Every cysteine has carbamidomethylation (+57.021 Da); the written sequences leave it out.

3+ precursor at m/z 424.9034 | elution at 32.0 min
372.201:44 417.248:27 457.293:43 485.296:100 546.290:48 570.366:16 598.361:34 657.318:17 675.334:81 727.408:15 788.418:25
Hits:
#1 RQSLLEEIER (0.99)
PTMs: none; Mass error: +3.9 ppm; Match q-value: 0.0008; Residues whose order the peaks leave open: R1-S3, I8-R10
Assignments: 372.20 is b3, 417.25 is y3, 546.29 is y4, 657.32 is y5-H2O, 675.33 is y5, 727.41 is b6, 788.42 is y6

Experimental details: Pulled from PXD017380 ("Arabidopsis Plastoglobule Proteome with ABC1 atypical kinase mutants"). The biological material was derived from Arabidopsis thaliana. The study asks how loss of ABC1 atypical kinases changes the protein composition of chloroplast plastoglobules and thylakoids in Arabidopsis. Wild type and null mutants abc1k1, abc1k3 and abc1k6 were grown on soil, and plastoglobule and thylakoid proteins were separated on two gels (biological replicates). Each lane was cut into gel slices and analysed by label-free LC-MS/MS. Sample details: strain: Col-0; time: 2.5 weeks growth; medium: soil, 16 hour photoperiod. Enzymatic digestion was performed using trypsin. MS used: Q Exactive.